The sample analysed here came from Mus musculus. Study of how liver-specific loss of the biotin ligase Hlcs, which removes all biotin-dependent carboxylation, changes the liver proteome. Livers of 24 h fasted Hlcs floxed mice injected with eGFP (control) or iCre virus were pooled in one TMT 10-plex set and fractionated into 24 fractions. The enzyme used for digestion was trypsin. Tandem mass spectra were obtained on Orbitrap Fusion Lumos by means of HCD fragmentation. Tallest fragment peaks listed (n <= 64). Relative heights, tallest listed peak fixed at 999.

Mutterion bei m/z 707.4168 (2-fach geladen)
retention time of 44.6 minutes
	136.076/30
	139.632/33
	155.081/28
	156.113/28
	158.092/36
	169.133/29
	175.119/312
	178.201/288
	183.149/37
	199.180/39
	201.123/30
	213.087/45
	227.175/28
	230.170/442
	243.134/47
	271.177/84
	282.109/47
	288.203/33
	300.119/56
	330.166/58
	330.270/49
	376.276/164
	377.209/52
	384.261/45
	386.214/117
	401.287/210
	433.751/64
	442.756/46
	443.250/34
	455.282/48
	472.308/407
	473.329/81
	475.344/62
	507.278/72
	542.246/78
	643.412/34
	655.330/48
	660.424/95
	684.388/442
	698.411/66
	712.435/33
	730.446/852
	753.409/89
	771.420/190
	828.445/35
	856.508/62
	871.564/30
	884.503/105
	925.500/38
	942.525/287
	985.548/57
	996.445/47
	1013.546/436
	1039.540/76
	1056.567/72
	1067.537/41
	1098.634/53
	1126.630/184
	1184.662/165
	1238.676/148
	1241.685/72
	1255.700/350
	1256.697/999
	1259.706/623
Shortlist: {"K(+229.16)NPDSLELIR": "fair", "(+229.16)-KNPDSLELIR": "speculative"}
The site of the modification is ambiguous.
Protein match: Argininosuccinate lyase (Asl, Q91YI0); Location: 288-297; Neutral mass: 1412.819 Da
Explained peaks for the first candidate:
mz,ion
158.092,y1-NH3
175.119,y1
199.180,internal-LI-CO
201.123,internal-SL
213.087,internal-PD
227.175,internal-LI
230.170,whole tag
243.134,internal-LE
271.177,y2-NH3
282.109,internal-PDS-H2O
288.203,y2
300.119,internal-PDS
330.166,internal-SLE
330.270,a1
377.209,b5-H2O(2+)
384.261,y3-NH3
386.214,b5(2+)
401.287,y3
433.751,b6-H2O(2+)
442.756,b6(2+)
443.250,internal-SLEL
455.282,b2-NH3
472.308,b2
507.278,b7(2+)
542.246,internal-PDSLE
643.412,y5
655.330,internal-PDSLEL
684.388,b4
698.411,precursor-H2O(2+)
712.435,y6-H2O
730.446,y6
753.409,b5-H2O
771.420,b5
828.445,y7-NH3
856.508,a6
884.503,b6
925.500,y8-NH3
942.525,y8
985.548,a7
1013.546,b7
1039.540,y9-NH3
1056.567,y9
1098.634,a8
1126.630,b8